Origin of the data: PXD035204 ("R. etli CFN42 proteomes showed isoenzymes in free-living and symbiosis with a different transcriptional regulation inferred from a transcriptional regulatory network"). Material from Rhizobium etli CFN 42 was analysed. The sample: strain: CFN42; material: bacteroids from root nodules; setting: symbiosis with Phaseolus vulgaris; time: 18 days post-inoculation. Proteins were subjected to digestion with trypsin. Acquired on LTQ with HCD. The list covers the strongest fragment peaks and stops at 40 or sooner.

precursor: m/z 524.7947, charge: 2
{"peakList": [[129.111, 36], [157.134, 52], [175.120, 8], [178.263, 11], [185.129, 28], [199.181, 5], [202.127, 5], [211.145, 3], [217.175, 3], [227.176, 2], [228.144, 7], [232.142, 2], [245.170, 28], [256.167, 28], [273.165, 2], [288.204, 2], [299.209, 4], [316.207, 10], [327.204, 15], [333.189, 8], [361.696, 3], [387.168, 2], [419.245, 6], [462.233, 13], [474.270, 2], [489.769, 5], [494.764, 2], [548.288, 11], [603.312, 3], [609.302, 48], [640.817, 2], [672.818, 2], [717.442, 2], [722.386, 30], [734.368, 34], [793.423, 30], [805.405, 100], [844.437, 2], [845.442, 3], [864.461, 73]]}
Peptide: AIAALFETGR
Chance of being right: 0.99
Molecular formula: C47H77N13O14; Bond coverage: 8 of 9; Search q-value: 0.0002; Protein's organism: Rhizobium etli; Observed mass: 1047.575 Da; Order taken from the database: A1-I2
Interpreted peaks: a2 at 157.134, y1 at 175.120, b2 at 185.129, y2 at 232.142, b3 at 256.167, a4 at 299.209, b4 at 327.204, y3 at 333.189, y6++ at 361.696, y4 at 462.233, y5 at 609.302, y6 at 722.386, y7 at 793.423, y8 at 864.461